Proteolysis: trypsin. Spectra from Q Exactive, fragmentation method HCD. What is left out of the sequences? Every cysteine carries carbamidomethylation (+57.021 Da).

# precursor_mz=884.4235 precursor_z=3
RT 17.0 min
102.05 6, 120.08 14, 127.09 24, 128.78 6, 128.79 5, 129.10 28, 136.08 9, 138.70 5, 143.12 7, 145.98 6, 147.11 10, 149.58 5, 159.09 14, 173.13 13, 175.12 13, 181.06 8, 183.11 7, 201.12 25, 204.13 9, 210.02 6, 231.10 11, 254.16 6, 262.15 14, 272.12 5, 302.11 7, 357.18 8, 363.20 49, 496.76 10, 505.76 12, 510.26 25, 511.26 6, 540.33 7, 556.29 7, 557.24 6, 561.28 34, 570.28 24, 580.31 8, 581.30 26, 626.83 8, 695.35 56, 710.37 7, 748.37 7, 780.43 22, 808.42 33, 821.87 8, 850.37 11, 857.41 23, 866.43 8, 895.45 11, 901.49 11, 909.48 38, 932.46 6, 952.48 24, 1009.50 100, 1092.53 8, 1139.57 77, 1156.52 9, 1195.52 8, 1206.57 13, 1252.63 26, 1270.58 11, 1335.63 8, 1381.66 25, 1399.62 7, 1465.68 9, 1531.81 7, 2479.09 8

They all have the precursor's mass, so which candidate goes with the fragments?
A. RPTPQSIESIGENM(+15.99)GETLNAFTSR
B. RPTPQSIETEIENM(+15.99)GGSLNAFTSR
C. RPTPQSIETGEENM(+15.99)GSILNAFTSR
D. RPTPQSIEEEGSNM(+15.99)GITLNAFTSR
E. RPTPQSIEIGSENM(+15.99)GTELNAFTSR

Choice B, RPTPQSIETEIENM(+15.99)GGSLNAFTSR. Looking at matched b and y ions, we get 11 for A, 22 for B, 12 for C, 11 for D and 11 for E.

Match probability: 90%
Fragment assignments: [(102.05, "E immonium"), (120.08, "F immonium"), (173.13, "int(SI-CO)"), (175.12, "y1"), (183.11, "int(SI-H2O)"), (201.12, "int(SI)"), (231.10, "int(ET)"), (254.16, "b2"), (262.15, "y2"), (357.18, "int(IEN)"), (363.20, "y3"), (496.76, "b9-H2O^2"), (505.76, "b9^2"), (510.26, "y4"), (561.28, "b10-H2O^2"), (570.28, "b10^2"), (580.31, "b5"), (581.30, "y5"), (626.83, "b11^2"), (695.35, "y6"), (748.37, "b13^2"), (780.43, "b7"), (808.42, "y7"), (821.87, "b14^2"), (895.45, "y8"), (909.48, "b8"), (952.48, "y9"), (1009.50, "y10"), (1092.53, "y11-CH4SO"), (1139.57, "b10"), (1156.52, "y11"), (1206.57, "y12-CH4SO"), (1252.63, "b11"), (1270.58, "y12"), (1335.63, "y13-CH4SO"), (1381.66, "b12"), (1399.62, "y13")]